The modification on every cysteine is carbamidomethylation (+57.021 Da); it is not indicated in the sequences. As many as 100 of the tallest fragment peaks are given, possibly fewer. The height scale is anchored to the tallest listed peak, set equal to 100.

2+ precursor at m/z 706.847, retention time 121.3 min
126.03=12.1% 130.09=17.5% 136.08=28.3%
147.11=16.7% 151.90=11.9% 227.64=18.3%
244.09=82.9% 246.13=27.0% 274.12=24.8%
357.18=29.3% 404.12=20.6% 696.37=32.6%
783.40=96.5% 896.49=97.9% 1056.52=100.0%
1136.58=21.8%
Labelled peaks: y1 at 147.11, y6 at 696.37, y7 at 783.40, y8 at 896.49, y9 at 1056.52, b3 at 244.09, b4 at 357.18, y1-17 at 130.09, internal LC-28 at 246.13, internal LC at 274.12
Proposed peptide: GGELCLSMASFLK
Assignment confidence: 99%
PTMs: only the fixed ones
Molecular formula: C61H101N15O19S2
Share of listed intensity explained: 82%
Precursor neutral mass: 1411.679 Da
Stretches of unproven order: G1-E3, M8-L12

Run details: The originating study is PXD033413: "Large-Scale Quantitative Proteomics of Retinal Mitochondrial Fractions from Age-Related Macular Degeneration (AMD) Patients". Taxon: Homo sapiens. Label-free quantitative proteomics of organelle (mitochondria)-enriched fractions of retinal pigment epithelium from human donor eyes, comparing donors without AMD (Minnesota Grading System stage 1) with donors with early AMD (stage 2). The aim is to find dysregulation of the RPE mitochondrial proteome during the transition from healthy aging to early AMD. Recorded for this sample: material: retinal pigment epithelium, organelle-enriched fraction; clinical group: early AMD (Minnesota Grading System stage 2). The protease here was trypsin. Mass spectrometer: Orbitrap Fusion Lumos.